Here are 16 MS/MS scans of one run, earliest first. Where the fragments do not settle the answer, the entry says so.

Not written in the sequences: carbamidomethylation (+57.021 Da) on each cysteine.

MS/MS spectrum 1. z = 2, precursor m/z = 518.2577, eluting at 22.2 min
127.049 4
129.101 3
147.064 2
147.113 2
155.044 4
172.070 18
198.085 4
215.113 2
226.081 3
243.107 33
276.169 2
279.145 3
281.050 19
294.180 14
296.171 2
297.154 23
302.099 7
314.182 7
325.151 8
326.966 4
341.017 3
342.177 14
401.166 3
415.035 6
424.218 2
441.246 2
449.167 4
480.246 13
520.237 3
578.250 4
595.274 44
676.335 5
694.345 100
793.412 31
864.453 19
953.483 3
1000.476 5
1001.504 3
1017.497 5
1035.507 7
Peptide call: unknown
Observed mass: 1034.501 Da

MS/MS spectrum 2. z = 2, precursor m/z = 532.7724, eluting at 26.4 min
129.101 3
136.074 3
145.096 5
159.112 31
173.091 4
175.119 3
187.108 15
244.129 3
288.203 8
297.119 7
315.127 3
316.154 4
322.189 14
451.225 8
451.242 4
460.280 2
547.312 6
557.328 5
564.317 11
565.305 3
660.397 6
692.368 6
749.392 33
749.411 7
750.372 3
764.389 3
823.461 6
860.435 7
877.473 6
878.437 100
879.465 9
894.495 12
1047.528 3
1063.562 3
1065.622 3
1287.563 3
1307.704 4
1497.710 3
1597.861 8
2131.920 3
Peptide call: no reliable match
Observed mass: 1063.530 Da

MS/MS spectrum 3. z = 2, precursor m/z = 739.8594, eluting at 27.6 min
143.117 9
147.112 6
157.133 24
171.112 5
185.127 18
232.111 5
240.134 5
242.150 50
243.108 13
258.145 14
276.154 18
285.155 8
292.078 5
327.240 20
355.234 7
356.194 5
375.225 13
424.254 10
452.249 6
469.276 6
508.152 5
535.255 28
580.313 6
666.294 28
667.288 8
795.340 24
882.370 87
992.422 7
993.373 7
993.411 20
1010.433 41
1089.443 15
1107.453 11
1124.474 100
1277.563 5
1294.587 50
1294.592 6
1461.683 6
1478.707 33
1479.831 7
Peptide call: ALGLNQSEMCVEK
Confidence: 90%
Competing matches: none
Formula: C60H103N17O22S2; Precursor error: +9.3 ppm; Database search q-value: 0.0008; Observed mass: 1477.704 Da
Identified fragments:
  143.117 internal LG-CO
  147.112 y1
  157.133 a2
  171.112 internal LG
  185.127 b2
  242.150 b3
  243.108 internal NQ
  258.145 y2-H2O
  276.154 y2
  285.155 internal GLN
  292.078 internal MC
  327.240 a4
  355.234 b4
  356.194 internal LNQ
  375.225 y3
  452.249 b5-NH3
  469.276 b5
  508.152 internal SEMC
  535.255 y4
  580.313 b6-NH3
  666.294 y5
  795.340 y6
  882.370 y7
  992.422 y8-H2O
  993.411 y8-NH3
  1010.433 y8
  1107.453 y9-NH3
  1124.474 y9
  1277.563 y11-NH3
  1294.587 y11
  1478.707 p

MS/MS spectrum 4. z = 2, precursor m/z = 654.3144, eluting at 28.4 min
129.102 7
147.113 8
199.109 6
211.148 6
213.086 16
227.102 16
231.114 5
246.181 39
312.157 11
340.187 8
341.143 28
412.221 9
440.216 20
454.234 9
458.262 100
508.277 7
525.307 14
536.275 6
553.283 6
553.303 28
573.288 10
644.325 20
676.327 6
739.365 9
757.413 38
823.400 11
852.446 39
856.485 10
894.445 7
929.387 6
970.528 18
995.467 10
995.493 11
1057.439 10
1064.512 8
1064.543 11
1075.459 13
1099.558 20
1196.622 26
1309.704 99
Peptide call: no reliable match
Observed mass: 1306.614 Da

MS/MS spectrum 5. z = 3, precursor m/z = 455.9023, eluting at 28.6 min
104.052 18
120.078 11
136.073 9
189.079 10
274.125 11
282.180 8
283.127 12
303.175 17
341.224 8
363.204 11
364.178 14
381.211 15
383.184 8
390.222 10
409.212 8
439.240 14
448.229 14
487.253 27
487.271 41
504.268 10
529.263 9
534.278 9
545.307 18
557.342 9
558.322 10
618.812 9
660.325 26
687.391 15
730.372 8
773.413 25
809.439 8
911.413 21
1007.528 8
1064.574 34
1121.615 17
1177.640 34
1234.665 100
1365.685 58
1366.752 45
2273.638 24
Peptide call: MGLGPHIDLEQR
Confidence: 95%
Competing matches: none
Formula: C58H96N18O18S; Precursor error: -1.5 ppm; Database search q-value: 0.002; Observed mass: 1364.685 Da
Identified fragments:
  104.052 Imm-M
  303.175 y2
  504.268 y8++
  545.307 y4
  660.325 y5
  773.413 y6
  1007.528 y8
  1177.640 y10
  1234.665 y11

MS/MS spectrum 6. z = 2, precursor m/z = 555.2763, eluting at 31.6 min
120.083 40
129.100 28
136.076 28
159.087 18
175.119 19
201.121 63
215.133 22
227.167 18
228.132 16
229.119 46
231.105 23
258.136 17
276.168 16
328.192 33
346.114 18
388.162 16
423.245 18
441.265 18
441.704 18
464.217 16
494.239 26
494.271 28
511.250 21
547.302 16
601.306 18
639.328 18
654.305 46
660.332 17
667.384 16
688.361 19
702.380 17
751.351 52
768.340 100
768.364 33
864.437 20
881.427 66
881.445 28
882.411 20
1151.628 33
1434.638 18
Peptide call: DILNCAFTR
Confidence: 95%
Competing matches: none
Formula: C47H76N14O15S; Precursor error: +4.1 ppm; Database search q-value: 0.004; Observed mass: 1108.538 Da
Identified fragments:
  120.083 Imm-F
  175.119 y1
  201.121 a2
  229.119 b2
  276.168 y2
  388.162 internal LNC
  494.271 y4
  654.305 y5
  768.340 y6
  881.427 y7

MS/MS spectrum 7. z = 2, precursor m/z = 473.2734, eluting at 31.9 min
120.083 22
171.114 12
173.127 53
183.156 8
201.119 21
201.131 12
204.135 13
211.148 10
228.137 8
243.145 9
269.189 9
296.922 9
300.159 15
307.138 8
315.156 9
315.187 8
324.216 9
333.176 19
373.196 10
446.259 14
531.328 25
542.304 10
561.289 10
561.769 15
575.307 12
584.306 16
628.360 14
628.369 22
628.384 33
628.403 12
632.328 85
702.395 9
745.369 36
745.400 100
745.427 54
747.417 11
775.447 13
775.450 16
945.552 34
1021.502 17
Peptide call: unidentified
Observed mass: 944.532 Da

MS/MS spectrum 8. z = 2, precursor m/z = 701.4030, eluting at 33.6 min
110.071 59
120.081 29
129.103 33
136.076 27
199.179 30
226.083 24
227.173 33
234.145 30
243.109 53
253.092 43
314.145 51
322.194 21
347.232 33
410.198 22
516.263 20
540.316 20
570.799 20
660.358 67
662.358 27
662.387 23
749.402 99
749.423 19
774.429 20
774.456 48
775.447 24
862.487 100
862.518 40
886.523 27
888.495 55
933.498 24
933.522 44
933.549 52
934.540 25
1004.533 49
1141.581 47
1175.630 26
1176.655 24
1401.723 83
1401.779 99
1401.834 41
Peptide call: LLNQALSSDILSK
Confidence: 99%
Competing matches: none
Formula: C61H108N16O21; Precursor error: +2.8 ppm; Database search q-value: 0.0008; Observed mass: 1400.791 Da
Identified fragments:
  129.103 y1-H2O
  199.179 a2
  227.173 b2
  234.145 y2
  314.145 internal NQA
  347.232 y3
  540.316 b5
  749.402 y7
  862.487 y8
  933.522 y9
  1175.630 y11

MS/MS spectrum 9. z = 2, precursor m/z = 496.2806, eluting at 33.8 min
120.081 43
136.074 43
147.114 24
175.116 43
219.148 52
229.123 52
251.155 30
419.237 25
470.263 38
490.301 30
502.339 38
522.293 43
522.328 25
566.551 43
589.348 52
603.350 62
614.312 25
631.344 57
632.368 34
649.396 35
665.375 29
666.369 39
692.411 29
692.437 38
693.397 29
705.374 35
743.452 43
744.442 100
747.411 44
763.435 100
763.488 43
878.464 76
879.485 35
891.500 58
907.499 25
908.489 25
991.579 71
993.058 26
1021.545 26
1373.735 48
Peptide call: LDNFITLR
Confidence: 90%
Competing matches: none
Formula: C45H74N12O13; Precursor error: -3.2 ppm; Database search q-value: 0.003; Observed mass: 990.547 Da
Identified fragments:
  120.081 Imm-F
  175.116 y1
  229.123 b2
  502.339 y4
  632.368 y5-NH3
  649.396 y5
  763.435 y6
  878.464 y7

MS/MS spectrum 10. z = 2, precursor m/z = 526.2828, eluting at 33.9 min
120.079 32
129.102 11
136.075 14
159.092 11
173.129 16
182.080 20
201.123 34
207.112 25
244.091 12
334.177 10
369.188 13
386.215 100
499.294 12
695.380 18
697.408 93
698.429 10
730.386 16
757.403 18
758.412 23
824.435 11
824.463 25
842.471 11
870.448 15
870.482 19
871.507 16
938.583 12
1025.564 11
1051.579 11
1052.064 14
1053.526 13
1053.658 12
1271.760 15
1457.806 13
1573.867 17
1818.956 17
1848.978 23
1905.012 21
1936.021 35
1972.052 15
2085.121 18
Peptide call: not identified
Observed mass: 1050.551 Da

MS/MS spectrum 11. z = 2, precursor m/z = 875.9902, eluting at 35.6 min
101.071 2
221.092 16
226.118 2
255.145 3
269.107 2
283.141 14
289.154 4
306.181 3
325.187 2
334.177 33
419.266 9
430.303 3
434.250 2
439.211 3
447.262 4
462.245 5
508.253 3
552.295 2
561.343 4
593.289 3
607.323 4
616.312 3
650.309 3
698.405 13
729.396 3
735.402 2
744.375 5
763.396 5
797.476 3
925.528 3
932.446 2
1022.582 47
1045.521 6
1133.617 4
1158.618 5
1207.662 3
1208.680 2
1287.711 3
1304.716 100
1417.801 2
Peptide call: YGLIPGQPGAVHMGLLK
Confidence: 99%
Competing matches: none
Formula: C81H131N21O20S; Precursor error: +3.3 ppm; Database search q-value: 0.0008; Observed mass: 1749.966 Da
Identified fragments:
  101.071 Imm-Q
  221.092 b2
  226.118 internal QP
  269.107 internal HM
  283.141 internal PGQ
  306.181 a3
  325.187 internal PGAV
  334.177 b3
  419.266 a4
  430.303 y4
  439.211 internal AVHM
  447.262 b4
  462.245 internal PGAVH
  508.253 internal PGQPGA
  561.343 y5
  593.289 internal PGAVHM
  698.405 y6
  729.396 b7
  797.476 y7
  925.528 y9
  1022.582 y10
  1133.617 y11-NH3
  1207.662 y12
  1304.716 y13
  1417.801 y14

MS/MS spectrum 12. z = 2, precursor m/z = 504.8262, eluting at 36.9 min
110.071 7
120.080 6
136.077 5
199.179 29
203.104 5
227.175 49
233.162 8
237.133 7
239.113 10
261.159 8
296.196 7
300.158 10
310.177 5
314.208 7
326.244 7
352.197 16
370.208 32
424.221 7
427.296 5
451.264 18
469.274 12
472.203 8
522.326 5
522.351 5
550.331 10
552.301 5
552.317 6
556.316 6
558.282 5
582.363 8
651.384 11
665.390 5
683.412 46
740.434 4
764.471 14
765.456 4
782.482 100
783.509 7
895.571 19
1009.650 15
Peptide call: LLSVHRKR
Confidence: 55%
Competing matches: none
Observed mass: 1007.638 Da
Identified fragments:
  110.071 Imm-H
  199.179 a2
  227.175 b2
  296.196 b3-H2O
  314.208 b3
  550.331 b5
  764.471 y6-H2O
  765.456 y6-NH3
  782.482 y6
  895.571 y7

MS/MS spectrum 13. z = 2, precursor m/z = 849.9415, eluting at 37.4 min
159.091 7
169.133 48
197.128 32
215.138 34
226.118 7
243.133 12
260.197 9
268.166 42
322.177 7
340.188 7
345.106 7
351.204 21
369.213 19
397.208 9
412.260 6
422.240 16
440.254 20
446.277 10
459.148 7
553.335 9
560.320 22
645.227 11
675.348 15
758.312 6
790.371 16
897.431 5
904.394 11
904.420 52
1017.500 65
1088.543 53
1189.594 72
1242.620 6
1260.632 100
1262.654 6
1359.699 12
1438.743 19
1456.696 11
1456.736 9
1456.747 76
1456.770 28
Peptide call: EIPVATAINDDNWIK
Confidence: 98%
Competing matches: none
Formula: C76H119N19O25; Precursor error: +3.5 ppm; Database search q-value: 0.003; Observed mass: 1697.868 Da
Identified fragments:
  159.091 Imm-W
  169.133 internal PV-CO
  197.128 internal PV
  215.138 a2
  243.133 b2
  260.197 y2
  268.166 internal PVA
  322.177 b3-H2O
  340.188 b3
  345.106 internal NDD
  369.213 internal PVAT
  440.254 internal PVATA
  446.277 y3
  459.148 internal NDDN
  553.335 internal PVATAI
  560.320 y4
  675.348 y5
  790.371 y6
  904.420 y7
  1017.500 y8
  1088.543 y9
  1189.594 y10
  1242.620 y11-H2O
  1260.632 y11
  1359.699 y12
  1438.743 y13-H2O
  1456.747 y13

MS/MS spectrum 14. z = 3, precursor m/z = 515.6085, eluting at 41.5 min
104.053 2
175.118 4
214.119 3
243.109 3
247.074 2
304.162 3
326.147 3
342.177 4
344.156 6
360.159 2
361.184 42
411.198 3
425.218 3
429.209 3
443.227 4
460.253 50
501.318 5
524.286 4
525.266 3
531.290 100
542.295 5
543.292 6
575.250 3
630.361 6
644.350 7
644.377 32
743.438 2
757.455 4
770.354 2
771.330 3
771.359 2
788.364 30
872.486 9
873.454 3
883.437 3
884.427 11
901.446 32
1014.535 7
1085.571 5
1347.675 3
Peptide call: VNQSLMDLLAVGER
Confidence: 99%
Competing matches: none
Formula: C65H113N19O22S; Precursor error: +0.5 ppm; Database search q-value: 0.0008; Observed mass: 1543.804 Da
Identified fragments:
  104.053 Imm-M
  175.118 y1
  214.119 b2
  243.109 internal NQ
  247.074 internal MD
  304.162 y2
  342.177 b3
  344.156 y3-NH3
  360.159 internal LMD
  361.184 y3
  411.198 b4-H2O
  429.209 b4
  443.227 y4-NH3
  460.253 y4
  524.286 b5-H2O
  525.266 b5-NH3
  531.290 y5
  542.295 b5
  644.377 y6
  757.455 y7
  770.354 b7-H2O
  771.330 b7-NH3
  788.364 b7
  872.486 y8
  873.454 a8
  883.437 b8-H2O
  884.427 b8-NH3
  901.446 b8
  1014.535 b9
  1085.571 b10

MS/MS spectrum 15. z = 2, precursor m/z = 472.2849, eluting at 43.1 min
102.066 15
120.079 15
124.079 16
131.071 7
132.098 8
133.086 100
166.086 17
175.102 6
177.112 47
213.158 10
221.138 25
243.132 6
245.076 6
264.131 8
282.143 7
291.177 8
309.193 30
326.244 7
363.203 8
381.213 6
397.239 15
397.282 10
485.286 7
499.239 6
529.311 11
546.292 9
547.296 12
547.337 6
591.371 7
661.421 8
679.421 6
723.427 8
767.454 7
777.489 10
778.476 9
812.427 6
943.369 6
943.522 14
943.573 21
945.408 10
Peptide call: unassigned
Observed mass: 942.555 Da

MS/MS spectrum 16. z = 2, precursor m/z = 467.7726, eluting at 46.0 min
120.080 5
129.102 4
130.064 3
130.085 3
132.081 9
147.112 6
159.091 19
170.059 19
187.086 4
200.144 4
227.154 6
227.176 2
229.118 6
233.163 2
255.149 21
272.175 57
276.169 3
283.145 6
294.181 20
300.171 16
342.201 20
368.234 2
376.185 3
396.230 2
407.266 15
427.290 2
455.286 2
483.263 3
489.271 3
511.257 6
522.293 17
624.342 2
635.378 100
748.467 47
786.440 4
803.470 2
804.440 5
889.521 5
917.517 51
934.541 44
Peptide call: WILDLFK
Confidence: 98%
Competing matches: none
Formula: C48H71N9O10; Precursor error: -1.9 ppm; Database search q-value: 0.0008; Observed mass: 933.531 Da
Identified fragments:
  120.080 Imm-F
  129.102 y1-H2O
  130.085 y1-NH3
  147.112 y1
  159.091 Imm-W
  227.176 internal IL
  229.118 internal LD
  272.175 a2
  276.169 y2-H2O
  294.181 y2
  300.171 b2
  342.201 internal ILD
  376.185 internal DLF
  407.266 y3
  455.286 internal ILDL
  489.271 internal LDLF
  522.293 y4
  635.378 y5
  748.467 y6
  934.541 p

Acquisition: Species sampled: Schistosoma haematobium. Digestion protease: trypsin. Analysis was carried out on TripleTOF 5600.